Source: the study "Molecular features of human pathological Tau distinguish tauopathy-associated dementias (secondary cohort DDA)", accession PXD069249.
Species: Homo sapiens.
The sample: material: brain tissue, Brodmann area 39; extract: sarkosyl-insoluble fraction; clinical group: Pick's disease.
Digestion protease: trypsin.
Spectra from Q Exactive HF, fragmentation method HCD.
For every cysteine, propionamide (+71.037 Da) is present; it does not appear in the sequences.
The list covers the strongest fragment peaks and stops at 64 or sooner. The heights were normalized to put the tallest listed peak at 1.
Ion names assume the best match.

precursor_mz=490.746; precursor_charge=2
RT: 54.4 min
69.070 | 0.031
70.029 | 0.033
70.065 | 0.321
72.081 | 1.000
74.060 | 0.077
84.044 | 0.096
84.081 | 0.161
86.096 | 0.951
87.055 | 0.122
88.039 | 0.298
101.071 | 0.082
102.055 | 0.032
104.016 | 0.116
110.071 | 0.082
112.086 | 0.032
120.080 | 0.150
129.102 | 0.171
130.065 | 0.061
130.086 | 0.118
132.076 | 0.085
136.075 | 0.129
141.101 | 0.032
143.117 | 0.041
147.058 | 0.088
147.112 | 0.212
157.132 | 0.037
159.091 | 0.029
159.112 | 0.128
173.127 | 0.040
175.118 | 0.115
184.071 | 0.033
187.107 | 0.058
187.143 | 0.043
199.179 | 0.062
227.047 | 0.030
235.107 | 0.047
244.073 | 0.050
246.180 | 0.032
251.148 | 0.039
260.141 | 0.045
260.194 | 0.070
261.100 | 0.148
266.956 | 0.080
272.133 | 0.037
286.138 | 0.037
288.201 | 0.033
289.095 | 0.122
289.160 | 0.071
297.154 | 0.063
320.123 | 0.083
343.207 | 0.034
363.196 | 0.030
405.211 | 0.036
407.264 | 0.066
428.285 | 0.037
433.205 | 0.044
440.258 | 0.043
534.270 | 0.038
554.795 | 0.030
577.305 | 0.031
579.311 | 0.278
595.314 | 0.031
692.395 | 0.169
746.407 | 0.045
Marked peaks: Imm-K-NH3 (84.08), Imm-L/I (86.10), a1 (87.06), Imm-D (88.04), Imm-F (120.08), y1-H2O (129.10), y1-NH3 (130.09), y1 (147.11), y2 (260.19), a2 (261.10), internal IGD (286.14), b2 (289.10), internal GDF (320.12), y3 (407.26), internal IGDF (433.21), y5 (579.31), y6 (692.40)
Likeliest peptide: NCIGDFLK (0.99)
Modified residues: only the fixed ones | Calculated mass: 979.4797 Da | Share of listed intensity explained: 46% | Cleavages seen: 5 of 7 | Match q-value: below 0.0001 | Source protein: Cullin-associated NEDD8-dissociated protein 1 (CAND1, Q86VP6) | Position in protein: 1006-1013 | Protein's organism: Homo sapiens